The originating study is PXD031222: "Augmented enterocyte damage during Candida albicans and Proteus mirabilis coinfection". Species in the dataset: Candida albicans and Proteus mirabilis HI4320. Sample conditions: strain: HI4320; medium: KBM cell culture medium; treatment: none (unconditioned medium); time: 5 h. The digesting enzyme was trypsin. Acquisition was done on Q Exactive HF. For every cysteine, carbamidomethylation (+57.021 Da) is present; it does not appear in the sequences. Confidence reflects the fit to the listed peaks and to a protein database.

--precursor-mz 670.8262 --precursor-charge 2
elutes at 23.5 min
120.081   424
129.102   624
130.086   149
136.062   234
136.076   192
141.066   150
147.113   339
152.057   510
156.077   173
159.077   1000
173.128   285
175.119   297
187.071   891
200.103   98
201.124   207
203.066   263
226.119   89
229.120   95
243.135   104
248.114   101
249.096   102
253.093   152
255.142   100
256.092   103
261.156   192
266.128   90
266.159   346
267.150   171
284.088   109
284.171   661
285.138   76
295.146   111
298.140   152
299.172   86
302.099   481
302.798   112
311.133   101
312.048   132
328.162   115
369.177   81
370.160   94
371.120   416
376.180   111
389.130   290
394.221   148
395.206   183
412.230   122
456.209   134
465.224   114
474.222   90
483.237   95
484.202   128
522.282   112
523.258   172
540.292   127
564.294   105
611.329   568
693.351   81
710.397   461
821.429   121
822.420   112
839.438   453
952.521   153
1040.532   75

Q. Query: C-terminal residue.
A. Lysine, i.e. K.

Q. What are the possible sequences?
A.
#1 DADSLEVAQQHK, very strong

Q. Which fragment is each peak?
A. 129.10 = y1-H2O, 130.09 = y1-NH3, 147.11 = y1, 159.08 = a2, 173.13 = SL-CO internal, 187.07 = b2, 200.10 = AQ internal, 201.12 = SL internal, 203.07 = DS internal, 229.12 = EV internal, 243.14 = LE internal, 266.16 = y2-H2O, 284.09 = b3-H2O, 284.17 = y2, 299.17 = VAQ internal, 302.10 = b3, 328.16 = AQQ internal, 371.12 = b4-H2O, 389.13 = b4, 394.22 = y3-H2O, 395.21 = y3-NH3, 412.23 = y3, 465.22 = AQQH internal, 484.20 = b5-H2O, 522.28 = y4-H2O, 523.26 = y4-NH3, 540.29 = y4, 611.33 = y5, 710.40 = y6, 821.43 = y7-H2O, 822.42 = y7-NH3, 839.44 = y7, 952.52 = y8

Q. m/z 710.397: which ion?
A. The peak at m/z 710.397 is y6: the last 6 residues (VAQQHK), charge 1+.

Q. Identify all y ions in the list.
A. y1, y2, y3, y4, y5, y6, y7 and y8.

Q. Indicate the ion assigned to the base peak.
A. The peak at m/z 159.077 comes from a2, that is, the first 2 residues (DA), charge 1+, minus CO.

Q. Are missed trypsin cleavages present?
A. No, none.